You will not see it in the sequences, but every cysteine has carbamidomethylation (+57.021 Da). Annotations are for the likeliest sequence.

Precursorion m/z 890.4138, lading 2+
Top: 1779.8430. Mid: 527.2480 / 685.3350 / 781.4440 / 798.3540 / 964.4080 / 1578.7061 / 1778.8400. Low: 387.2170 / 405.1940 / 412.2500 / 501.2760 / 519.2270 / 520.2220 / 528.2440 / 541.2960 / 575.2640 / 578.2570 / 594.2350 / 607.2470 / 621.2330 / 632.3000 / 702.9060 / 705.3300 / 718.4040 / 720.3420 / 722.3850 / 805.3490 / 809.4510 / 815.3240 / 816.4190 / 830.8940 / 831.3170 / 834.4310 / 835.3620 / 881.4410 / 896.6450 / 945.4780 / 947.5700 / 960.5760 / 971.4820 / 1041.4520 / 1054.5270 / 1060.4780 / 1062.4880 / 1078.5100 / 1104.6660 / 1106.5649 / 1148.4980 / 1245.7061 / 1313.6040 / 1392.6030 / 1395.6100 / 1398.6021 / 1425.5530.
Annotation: {"y3": 405.1940, "y4": 520.2220, "y5": 607.2470, "y6": 720.3420, "y7": 835.3620, "y8": 964.4080, "y12": 1395.6100, "y14^2": 798.3540, "b6": 632.3000, "b8": 816.4190, "b9": 945.4780, "b10": 1060.4780, "y14-NH3": 1578.7061, "b7-H2O": 685.3350}
Match: AISLCSALEDLSDEEK (99%)
Modifications: only the fixed ones
Molecular formula: C73H122N18O31S
Calculated mass: 1778.8244 Da
Precursor error: -6.4 ppm
Bonds covered: 9 of 15
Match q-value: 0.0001
Organism: Periconia digitata

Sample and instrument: The sample is from Periconia digitata. Recorded for this sample: strain: Y3 (CNCM I-4278); material: mycelium. The digesting enzyme was trypsin. The experiment used timsTOF Pro as its mass spectrometer.